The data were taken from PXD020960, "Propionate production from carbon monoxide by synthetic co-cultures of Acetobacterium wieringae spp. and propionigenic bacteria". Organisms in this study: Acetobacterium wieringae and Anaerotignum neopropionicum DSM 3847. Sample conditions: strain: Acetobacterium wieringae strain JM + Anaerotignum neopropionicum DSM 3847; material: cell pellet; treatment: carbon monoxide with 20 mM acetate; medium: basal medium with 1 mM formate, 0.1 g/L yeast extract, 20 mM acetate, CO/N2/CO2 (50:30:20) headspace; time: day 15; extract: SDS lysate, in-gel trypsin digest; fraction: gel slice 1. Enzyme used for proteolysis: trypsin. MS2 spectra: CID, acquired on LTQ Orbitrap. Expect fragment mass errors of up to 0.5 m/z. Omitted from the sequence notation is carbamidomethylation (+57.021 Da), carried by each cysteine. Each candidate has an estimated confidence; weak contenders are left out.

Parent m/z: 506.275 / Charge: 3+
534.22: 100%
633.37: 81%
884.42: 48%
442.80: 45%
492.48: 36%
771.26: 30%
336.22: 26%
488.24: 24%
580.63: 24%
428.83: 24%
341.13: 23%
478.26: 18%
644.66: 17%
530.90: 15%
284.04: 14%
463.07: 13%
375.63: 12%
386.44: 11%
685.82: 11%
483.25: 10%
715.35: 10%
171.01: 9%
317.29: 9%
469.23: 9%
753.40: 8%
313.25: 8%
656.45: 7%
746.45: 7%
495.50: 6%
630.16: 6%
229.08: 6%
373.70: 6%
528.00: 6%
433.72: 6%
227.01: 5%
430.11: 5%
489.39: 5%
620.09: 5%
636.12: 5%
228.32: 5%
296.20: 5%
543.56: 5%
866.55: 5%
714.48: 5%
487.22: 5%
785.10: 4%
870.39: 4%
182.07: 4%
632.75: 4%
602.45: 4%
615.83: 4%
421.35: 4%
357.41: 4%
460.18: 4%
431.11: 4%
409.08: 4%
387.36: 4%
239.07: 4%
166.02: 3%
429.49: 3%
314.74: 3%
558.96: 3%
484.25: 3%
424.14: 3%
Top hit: LDKEVADIVANAMK
Estimated probability: 0.99
Modified residues: none
Elemental formula: C65H113N17O22S
Theoretical neutral mass: 1515.7967 Da
Intensity explained: 59%
Cleavages seen: 8 of 13
Protein: Glutamine synthetase (glnA_1, A0A136WDX0)
Organism: Anaerotignum neopropionicum
Observed mass: 1515.803 Da
Assignments: 229.08: b2+, 317.29: y6++, 373.70: y7++, 386.44: b7++, 442.80: b8++, 463.07: y4+, 469.23: b4-NH3+, 483.25: b9-H2O++, 492.48: b9++, 534.22: y5+, 580.63: y11++, 633.37: y6+, 644.66: y12++, 656.45: b6+, 685.82: b13++, 746.45: y7+, 753.40: b7-H2O+, 771.26: b7+, 884.42: b8+